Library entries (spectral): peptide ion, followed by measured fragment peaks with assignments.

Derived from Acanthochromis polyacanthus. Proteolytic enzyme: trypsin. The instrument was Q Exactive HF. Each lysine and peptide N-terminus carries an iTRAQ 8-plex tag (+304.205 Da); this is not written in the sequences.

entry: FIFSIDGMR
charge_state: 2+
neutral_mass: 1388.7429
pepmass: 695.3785
moz: [104.053, 105.526, 112.087, 139.087, 141.092, 141.103, 143.100, 145.110, 147.108, 149.117, 158.092, 161.075, 161.110, 165.118, 175.119, 189.069, 201.183, 203.184, 205.189, 219.194, 221.195, 223.202, 233.166, 261.160, 289.134, 304.265, 305.209, 319.184, 328.147, 330.180, 346.152, 363.129, 363.181, 424.286, 428.313, 452.279, 461.182, 478.208, 537.363, 565.363, 566.373, 600.655, 678.326, 712.431, 781.453, 799.459, 825.391, 938.480, 1027.589, 1085.545, 1171.558, 1227.645, 1245.645, 1249.652]
relInt: [2.9, 1.9, 3.7, 9.9, 2.5, 7.5, 14.9, 10.9, 10.6, 9.5, 12.5, 1.9, 3.6, 2.9, 36.0, 2.2, 37.4, 3.2, 10.4, 15.6, 2.0, 2.9, 2.6, 2.9, 2.6, 2.1, 6.9, 3.7, 3.7, 2.9, 2.4, 3.2, 100.0, 11.4, 1.8, 37.9, 5.7, 3.2, 3.1, 11.3, 2.5, 1.9, 8.1, 3.4, 2.2, 2.2, 13.6, 17.3, 2.6, 42.1, 2.8, 2.4, 5.8, 2.7]
label: ["imm M", null, "imm R-NH3", null, null, null, null, null, null, null, "y1-NH3", "int(GM-CO)", null, null, "y1", "int(GM)", null, null, null, null, null, null, "int(IF-CO)", "int(IF)", "y2-NH3", null, null, null, null, null, "y3-NH3", null, "y3", "a1", null, "b1", "y4-NH3", "y4", "a2", "b2", null, null, "y6", "b3", "b4-H2O", "b4", "y7", "y8", "b6", null, null, null, null, null]
Match confidence: very high

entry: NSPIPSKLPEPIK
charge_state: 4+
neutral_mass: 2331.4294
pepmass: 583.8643
moz: [101.072, 110.071, 136.076, 139.087, 141.091, 141.104, 143.100, 145.110, 147.108, 149.117, 153.109, 154.097, 156.102, 157.097, 158.105, 159.104, 160.088, 160.105, 161.110, 162.095, 162.112, 163.097, 163.111, 165.117, 166.102, 175.119, 183.149, 199.107, 201.183, 203.184, 205.191, 219.194, 221.195, 223.201, 227.103, 244.641, 255.086, 305.211, 322.237, 323.217, 368.224, 376.246, 388.282, 404.280, 418.296, 419.252, 420.241, 451.316, 478.289, 488.275, 489.272, 506.285, 516.292, 548.797, 564.399, 566.808, 617.390, 661.453, 662.448, 688.427, 716.422, 730.479, 887.548, 1043.642]
relInt: [10.2, 38.2, 25.9, 23.1, 12.3, 15.4, 38.7, 29.7, 36.8, 23.7, 12.5, 55.5, 10.8, 27.6, 88.1, 16.1, 13.6, 19.7, 46.8, 9.2, 54.8, 17.0, 9.6, 23.2, 10.0, 34.6, 22.9, 9.5, 100.0, 22.2, 35.9, 76.7, 20.3, 23.3, 14.0, 9.8, 8.6, 43.7, 20.4, 18.6, 52.0, 15.4, 9.0, 12.0, 21.8, 18.5, 7.6, 76.3, 7.6, 48.6, 7.4, 57.0, 8.9, 8.2, 13.9, 10.3, 9.2, 33.3, 7.8, 8.5, 19.8, 14.0, 16.6, 8.9]
label: [null, null, null, null, null, null, null, null, null, null, null, null, null, null, null, null, null, null, null, null, null, null, null, null, null, null, null, null, null, null, null, null, null, null, null, null, null, "whole tag", null, null, null, null, null, null, null, "b1", null, "y1", "a2", "b2-H2O", null, "b2", null, null, "y2", null, null, "y3", null, "a4", "b4", null, "y5", null]
Match confidence: very high

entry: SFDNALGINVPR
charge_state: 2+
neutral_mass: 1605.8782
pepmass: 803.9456
moz: [101.071, 112.087, 139.086, 141.092, 141.103, 143.100, 145.110, 147.108, 149.117, 157.096, 158.093, 159.104, 160.087, 161.110, 162.094, 165.117, 166.101, 175.119, 187.089, 201.183, 203.184, 205.190, 219.193, 221.193, 223.201, 255.145, 272.171, 288.201, 304.224, 305.208, 362.231, 374.230, 376.246, 392.243, 404.277, 418.295, 419.247, 420.237, 433.269, 451.315, 460.250, 485.280, 654.336, 655.388, 768.479, 952.492, 953.550, 1009.521, 1068.575, 1122.613, 1186.554, 1188.579, 1215.634, 1285.633, 1301.615, 1302.676, 1334.714, 1335.706, 1388.706, 1389.687, 1458.733, 1460.747, 1462.758, 1466.766]
relInt: [4.5, 11.1, 14.9, 8.7, 24.3, 36.5, 31.8, 29.6, 25.1, 12.6, 6.7, 4.5, 4.7, 21.2, 8.0, 13.5, 9.1, 68.2, 4.1, 100.0, 14.8, 32.0, 54.7, 12.8, 16.5, 31.1, 65.8, 4.6, 4.1, 20.4, 4.9, 19.8, 12.9, 27.4, 7.4, 8.7, 8.3, 28.3, 4.7, 12.7, 4.0, 10.3, 22.3, 17.8, 7.9, 4.3, 38.8, 13.7, 8.8, 3.9, 12.5, 4.8, 14.5, 8.4, 29.8, 82.0, 9.3, 11.3, 13.7, 7.4, 8.5, 8.7, 11.6, 7.6]
label: [null, "imm R-NH3", null, null, null, null, null, null, null, null, "y1-NH3", null, null, null, null, null, null, "y1", null, null, null, null, null, null, null, "y2-NH3", "y2", null, null, null, null, null, null, "b1", null, null, null, null, null, null, null, "y4", "b3", "y6", "y7", "b6", "y9", "b7", "y10", "b8", null, null, "y11", null, null, null, null, "b10", null, null, null, null, null, null]
Match confidence: very high

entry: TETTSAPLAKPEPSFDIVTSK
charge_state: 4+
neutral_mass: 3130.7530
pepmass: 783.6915
moz: [101.071, 110.072, 136.076, 139.086, 141.091, 141.104, 143.100, 145.110, 147.108, 149.116, 157.097, 160.089, 161.111, 162.095, 165.118, 166.102, 175.119, 183.150, 185.092, 201.124, 201.183, 203.184, 205.190, 211.144, 216.099, 219.194, 221.194, 223.200, 227.102, 305.210, 323.220, 388.284, 394.707, 406.258, 418.294, 434.252, 447.187, 451.316, 461.300, 535.301, 538.348, 547.337, 560.272, 590.323, 636.354, 639.396, 655.272, 662.363, 673.282, 714.479, 731.420, 733.400, 738.466, 804.972, 806.414, 824.431, 846.488, 877.453, 895.464, 918.017, 1105.593, 1141.113, 1176.640, 1193.661]
relInt: [13.1, 13.9, 7.0, 15.0, 11.6, 16.2, 32.6, 27.6, 27.6, 14.5, 8.5, 8.7, 17.4, 9.5, 9.6, 9.7, 20.9, 8.9, 6.8, 15.2, 84.4, 22.0, 25.7, 7.5, 7.8, 84.0, 23.3, 19.6, 11.9, 40.2, 8.8, 8.0, 8.6, 9.8, 7.9, 18.8, 43.7, 71.1, 7.0, 16.5, 64.3, 7.4, 7.7, 18.2, 10.1, 100.0, 6.8, 23.6, 24.9, 12.9, 7.6, 33.5, 35.2, 49.7, 16.7, 11.7, 11.1, 14.4, 34.4, 7.7, 10.3, 16.9, 9.5, 7.0]
label: [null, null, null, null, null, null, null, null, null, null, null, null, null, null, null, null, null, null, null, null, null, null, null, null, null, null, null, null, null, "whole tag", null, null, null, "b1", null, null, "int(PSFD)", "y1", null, "b2", "y2", null, "int(PSFDI)", null, "b3", "y3", null, null, "int(PEPSFD)", "int(PLAK)", null, null, "y4", "b10 2+", "b5-H2O", "b5", null, "b6-H2O", "b6", "b12 2+", "b8", "b16 2+", "b9", null]
Match confidence: very high

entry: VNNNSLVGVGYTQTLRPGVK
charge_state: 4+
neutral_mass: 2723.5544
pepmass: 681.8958
moz: [110.071, 129.102, 136.076, 139.086, 141.102, 143.100, 145.110, 147.108, 149.117, 157.097, 173.128, 184.072, 185.164, 193.097, 201.183, 202.081, 203.183, 205.190, 213.159, 214.118, 219.194, 221.194, 223.201, 229.092, 230.113, 298.114, 305.211, 322.140, 349.188, 376.282, 399.704, 404.279, 408.218, 412.156, 417.223, 451.316, 518.323, 632.368, 652.401, 704.458, 733.932, 746.405, 762.448, 763.434, 805.443, 815.428, 820.431, 832.439, 833.440, 840.485, 890.023, 918.537, 919.516, 928.514, 929.493, 946.525, 976.521, 1045.596, 1102.619, 1202.708, 1219.678, 1305.703, 1375.774, 1474.821]
relInt: [10.3, 36.5, 48.4, 12.7, 12.3, 29.5, 21.5, 14.7, 15.3, 35.6, 8.6, 4.5, 10.0, 16.0, 88.3, 4.7, 10.8, 39.5, 4.7, 11.4, 73.7, 9.7, 26.3, 13.0, 9.9, 4.7, 26.2, 5.1, 9.5, 8.8, 9.7, 89.7, 21.3, 4.6, 17.7, 38.8, 30.3, 35.2, 11.3, 45.0, 4.9, 28.3, 20.6, 5.0, 7.7, 67.4, 5.0, 8.0, 100.0, 27.1, 11.8, 17.6, 4.7, 18.4, 14.0, 72.7, 4.7, 16.6, 32.1, 4.8, 15.5, 4.9, 17.4, 4.8]
label: [null, "int(VG-CO)", "imm Y", null, null, null, null, null, null, "int(VG)", null, "int(NS-H2O)", "int(LV-CO)", null, null, "int(NS)", null, null, "int(LV)", "int(GVG)", null, null, null, "int(NN)", "int(TQ)", null, "whole tag", "int(GYT)", null, "a1", null, "b1", null, null, null, "y1", "b2", "b3", "y9 2+", "y4", "y10 2+", "b4", "y11 2+", null, "a5", "b5-H2O", null, null, "b5", "y13 2+", "y14 2+", null, null, "b6-H2O", "b6-NH3", "b6", null, "b7", "b8", null, null, null, null, null]
Match confidence: very high